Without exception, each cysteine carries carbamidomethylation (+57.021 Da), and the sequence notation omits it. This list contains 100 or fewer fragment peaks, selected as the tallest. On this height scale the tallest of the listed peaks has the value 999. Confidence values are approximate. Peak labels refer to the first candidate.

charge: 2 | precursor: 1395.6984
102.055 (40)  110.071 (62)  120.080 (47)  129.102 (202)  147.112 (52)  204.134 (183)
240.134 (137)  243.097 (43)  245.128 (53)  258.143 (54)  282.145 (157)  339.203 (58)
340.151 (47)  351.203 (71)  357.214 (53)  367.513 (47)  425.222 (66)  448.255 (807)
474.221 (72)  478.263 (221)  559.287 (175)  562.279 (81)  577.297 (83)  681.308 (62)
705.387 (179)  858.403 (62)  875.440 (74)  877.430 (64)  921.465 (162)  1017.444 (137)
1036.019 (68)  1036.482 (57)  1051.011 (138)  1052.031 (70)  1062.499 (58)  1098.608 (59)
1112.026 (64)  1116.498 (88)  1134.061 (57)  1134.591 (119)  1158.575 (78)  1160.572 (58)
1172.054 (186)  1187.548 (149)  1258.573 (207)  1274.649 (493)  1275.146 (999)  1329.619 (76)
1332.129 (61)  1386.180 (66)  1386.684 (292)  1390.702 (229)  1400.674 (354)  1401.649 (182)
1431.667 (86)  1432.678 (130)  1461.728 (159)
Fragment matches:
  147.112 y1 +K
  204.134 y2 +G
  351.203 y3 +F
  448.255 y4 +P
  577.297 y5 +E
  705.387 y6 +K
  921.465 y8 +SE
  1390.702 y13
  1036.019 y20(2+)
  1134.061 y22(2+) +PV
  1274.649 y25(2+) +PPS
  243.097 b2 +[Acetyl]-AE
  340.151 b3 +P
  1017.444 b9
  1116.498 b10 +V
  1187.548 b11 +A
  1258.573 b12 +A
  1329.619 b13 +A
  1400.674 b14 +A
  1172.054 b23(2+)
  129.102 y1-18
  559.287 y5-18
  1386.684 prec-18(2+)
  240.134 AAP internal
  245.128 PF internal
  258.143 EK internal
  282.145 PPS internal
  474.221 SEKE internal
  478.263 PPSPV internal
  102.055 E immonium
  110.071 H immonium
  120.080 F immonium
  1275.146 y25(2+) iso1
Peptide: [Acetyl]-AEPPSPVHCVAAAAPTATVSEKEPFGK
Assignment confidence: 0.99
Modifications: acetylation on the N-terminus
Molecular formula: C123H192N32O40S
Theoretical neutral mass: 2789.3694 Da
Explained intensity: 76%
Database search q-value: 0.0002
Protein: Lysine-specific demethylase RSBN1L (RSBN1L, Q6PCB5)
Order not fixed by the main ion series: A1-E2, P4-S5, P6-V7, H8-C9, P15-V19, S20-E21

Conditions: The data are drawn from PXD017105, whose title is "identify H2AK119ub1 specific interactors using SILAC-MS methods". The sample under study is from Homo sapiens. Recorded for this sample: strain: HEK293T; material: nuclear extract pull-down; extract: mononucleosome pull-down, in-gel digest; bait: H2AK119ub1 mononucleosome and unmodified H2A mononucleosome mixed. The protein sample was treated with trypsin for digestion. Measured on Q Exactive (HCD).